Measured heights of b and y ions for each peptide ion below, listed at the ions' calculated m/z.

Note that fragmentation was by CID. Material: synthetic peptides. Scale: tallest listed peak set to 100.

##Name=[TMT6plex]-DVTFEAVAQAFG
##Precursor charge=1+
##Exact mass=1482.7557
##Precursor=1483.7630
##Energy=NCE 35
#M/Z,I,assignment
444.266,4,b_2
545.313,6,b_3
692.382,12,b_4
821.424,54,b_5
892.461,84,b_6
991.530,99,b_7
1062.567,75,b_8
1190.625,87,b_9
1261.663,100,b_10
1408.731,61,b_11

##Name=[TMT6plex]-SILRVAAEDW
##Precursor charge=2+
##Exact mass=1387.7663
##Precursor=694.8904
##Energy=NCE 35
#M/Z,I,assignment
317.202,1,b_1
320.124,1,y_2
399.774,1,b_5^2
430.286,2,b_2
435.292,2,b_6^2
470.811,2,b_7^2
535.332,13,b_8^2
536.793,3,y_9^2
543.370,3,b_3
591.241,2,y_5
592.845,100,b_9^2
798.540,1,b_5
846.410,2,y_7
869.577,3,b_6
940.614,4,b_7
959.495,2,y_8
1069.657,2,b_8
1072.579,1,y_9
1184.684,1,b_9

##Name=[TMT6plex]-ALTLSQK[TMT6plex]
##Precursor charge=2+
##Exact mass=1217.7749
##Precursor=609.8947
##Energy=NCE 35
#M/Z,I,assignment
301.207,37,b_1
352.729,2,y_4^2
376.276,53,y_1
414.291,51,b_2
504.334,25,y_2
515.339,51,b_3
591.366,100,y_3
628.423,27,b_4
704.450,45,y_4
715.455,20,b_5
805.498,67,y_5
843.514,18,b_6
918.582,47,y_6

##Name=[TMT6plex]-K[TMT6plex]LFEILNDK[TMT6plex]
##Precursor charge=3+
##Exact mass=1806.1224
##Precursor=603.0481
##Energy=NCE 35
#M/Z,I,assignment
188.642,1,y_1^2
294.218,6,b_1^2
350.760,11,b_2^2
359.718,3,y_4^2
376.276,63,y_1
424.294,23,b_3^2
488.815,100,b_4^2
491.303,14,y_2
545.357,68,b_5^2
554.316,1,y_7^2
587.428,14,b_1
658.921,22,b_7^2
700.512,2,b_2
716.434,75,b_8^2
718.430,31,y_4
831.514,16,y_5
847.581,2,b_3
960.556,6,y_6
976.623,6,b_4
1089.707,4,b_5
1107.625,3,y_7
1202.791,2,b_6
1220.709,1,y_8

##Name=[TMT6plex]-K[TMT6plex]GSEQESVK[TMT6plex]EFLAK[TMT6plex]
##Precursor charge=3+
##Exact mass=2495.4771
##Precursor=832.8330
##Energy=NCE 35
#M/Z,I,assignment
280.702,2,y_3^2
366.244,1,b_3^2
376.276,53,y_1
430.766,4,b_4^2
447.313,44,y_2
494.795,5,b_5^2
559.316,22,b_6^2
560.397,40,y_3
587.428,34,b_1
597.387,40,y_6^2
602.832,22,b_7^2
644.450,9,b_2
646.921,22,y_7^2
652.367,7,b_8^2
690.437,100,y_8^2
707.465,66,y_4
731.482,7,b_3
754.958,15,y_9^2
818.987,40,y_10^2
836.508,16,y_5
860.524,30,b_4
883.509,7,y_11^2
895.517,77,b_10^2
927.025,10,y_12^2
955.535,38,y_13^2
969.051,43,b_11^2
988.583,12,b_5
1025.593,61,b_12^2
1061.112,75,b_13^2
1117.625,43,b_6
1193.766,24,y_6
1204.657,13,b_7
1292.834,4,y_7
1303.726,18,b_8
1379.866,6,y_8
1508.909,17,y_9
1636.967,3,y_10
1910.063,2,y_13

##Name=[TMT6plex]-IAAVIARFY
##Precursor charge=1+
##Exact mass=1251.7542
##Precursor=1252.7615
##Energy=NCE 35
#M/Z,I,assignment
414.291,28,b_2
485.251,68,y_3
556.288,14,y_4
584.397,100,b_4
669.372,11,y_5
697.481,88,b_5
768.440,64,y_6
839.477,7,y_7
910.515,8,y_8
924.619,92,b_7
1071.688,57,b_8

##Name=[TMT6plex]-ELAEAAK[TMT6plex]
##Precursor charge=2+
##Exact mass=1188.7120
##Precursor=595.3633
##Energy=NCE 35
#M/Z,I,assignment
359.213,74,b_1
376.276,78,y_1
416.260,1,y_6^2
447.313,53,y_2
472.297,66,b_2
518.350,91,y_3
543.334,85,b_3
647.393,51,y_4
672.377,75,b_4
718.430,61,y_5
743.414,44,b_5
814.451,46,b_6
831.514,100,y_6

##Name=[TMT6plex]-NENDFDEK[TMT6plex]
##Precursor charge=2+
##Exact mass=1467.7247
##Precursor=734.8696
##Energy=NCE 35
#M/Z,I,assignment
344.213,8,b_1
376.276,21,y_1
473.256,17,b_2
505.318,95,y_2
587.299,7,b_3
620.345,10,y_3
702.326,84,b_4
767.414,57,y_4
849.394,7,b_5
882.441,8,y_5
964.421,100,b_6
996.484,17,y_6
1093.464,18,b_7
1125.526,6,y_7

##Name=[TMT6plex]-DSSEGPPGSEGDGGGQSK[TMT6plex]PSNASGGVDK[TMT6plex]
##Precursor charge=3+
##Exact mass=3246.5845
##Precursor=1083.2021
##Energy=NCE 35
#M/Z,I,assignment
345.197,3,b_1
376.276,16,y_1
432.229,2,b_2
491.303,3,y_2
519.261,3,b_3
590.371,1,y_3
647.393,3,y_4
648.304,15,b_4
704.414,6,y_5
705.325,9,b_5
759.438,3,y_11^2
791.446,6,y_6
802.378,2,b_6
802.954,8,y_12^2
862.483,5,y_7
866.983,3,y_13^2
895.494,3,y_14^2
924.005,3,y_15^2
952.516,100,y_16^2
956.452,2,b_8
976.526,5,y_8
1010.029,5,y_17^2
1038.540,10,y_18^2
1043.484,4,b_9
1044.498,24,b_18^2
1136.540,2,b_20^2
1146.577,2,y_20^2
1160.611,26,y_10
1172.527,9,b_10
1193.562,9,b_21^2
1223.614,7,y_22^2
1229.080,3,b_22^2
1229.548,5,b_11
1272.596,10,b_23^2
1301.107,18,b_24^2
1329.618,2,b_25^2
1344.575,50,b_12
1365.173,2,y_25^2
1379.152,3,b_26^2
1401.597,1,b_13
1408.689,2,y_26^2
1436.665,32,b_27^2
1452.205,9,y_27^2
1515.640,1,b_15
1517.869,1,y_11
1604.901,2,y_12
1643.698,1,b_16
1730.730,2,b_17
1904.024,2,y_16

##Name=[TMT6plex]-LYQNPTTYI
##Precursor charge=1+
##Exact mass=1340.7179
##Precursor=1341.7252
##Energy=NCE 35
#M/Z,I,assignment
506.318,13,b_2
594.313,3,y_5
634.376,34,b_3
708.356,1,y_6
748.419,100,b_4
836.415,1,y_7
845.472,8,b_5
946.520,23,b_6
999.478,2,y_8
1047.567,63,b_7
1210.631,66,b_8

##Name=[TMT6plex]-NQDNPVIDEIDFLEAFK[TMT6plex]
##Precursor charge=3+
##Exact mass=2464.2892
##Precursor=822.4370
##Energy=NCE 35
#M/Z,I,assignment
344.213,3,b_1
376.276,72,y_1
492.292,1,y_6^2
523.344,100,y_2
549.805,6,y_7^2
587.299,12,b_3
594.381,50,y_3
606.347,3,y_8^2
670.869,6,y_9^2
701.342,31,b_4
723.424,54,y_4
728.382,3,y_10^2
784.924,24,y_11^2
798.394,19,b_5
836.508,15,y_5
882.985,7,y_13^2
897.463,12,b_6
940.006,7,y_14^2
983.576,12,y_6
997.520,10,y_15^2
1010.547,44,b_7
1061.549,7,y_16^2
1098.603,10,y_7
1125.574,9,b_8
1254.616,4,b_9
1367.700,15,b_10
1455.757,3,y_10
1482.727,9,b_11
1629.796,3,b_12
1742.880,3,b_13

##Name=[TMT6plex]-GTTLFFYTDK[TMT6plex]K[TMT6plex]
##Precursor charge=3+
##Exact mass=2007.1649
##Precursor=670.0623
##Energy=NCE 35
#M/Z,I,assignment
367.270,100,y_2^2
376.276,12,y_1
388.239,2,b_2
424.784,5,y_3^2
475.308,9,y_4^2
489.287,7,b_3
556.839,12,y_5^2
602.371,19,b_4
703.908,28,y_7^2
733.534,9,y_2
749.440,12,b_5
760.450,9,y_8^2
810.974,2,y_9^2
816.956,5,b_10^2
848.561,7,y_3
896.508,12,b_6
949.608,7,y_4
1059.571,5,b_7
1112.672,2,y_5
1275.646,19,b_9

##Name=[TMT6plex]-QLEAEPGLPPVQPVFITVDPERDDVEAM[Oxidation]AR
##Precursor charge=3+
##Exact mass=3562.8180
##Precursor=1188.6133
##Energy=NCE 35
#M/Z,I,assignment
358.229,6,b_1
464.229,6,y_4
471.313,9,b_2
539.751,6,y_9^2
600.355,20,b_3
652.799,71,y_11^2
671.393,17,b_4
692.340,11,y_6
800.435,66,b_5
807.367,9,y_7
922.393,6,y_8
940.446,3,y_16^2
954.509,9,b_7
1038.507,9,y_18^2
1067.593,57,b_8
1102.536,6,y_19^2
1152.070,11,y_20^2
1200.597,3,y_21^2
1249.123,37,y_22^2
1304.590,17,y_11
1305.665,11,y_23^2
1334.176,6,y_24^2
1379.237,17,b_23^2
1382.702,100,y_25^2
1419.617,3,y_12
1436.750,34,b_24^2
1447.224,9,y_26^2
1482.742,26,y_27^2
1486.284,3,b_25^2
1488.826,6,b_12
1547.264,14,y_28^2
1550.806,11,b_26^2
1586.324,3,b_27^2
1603.806,14,y_29^2
1695.360,6,b_29^2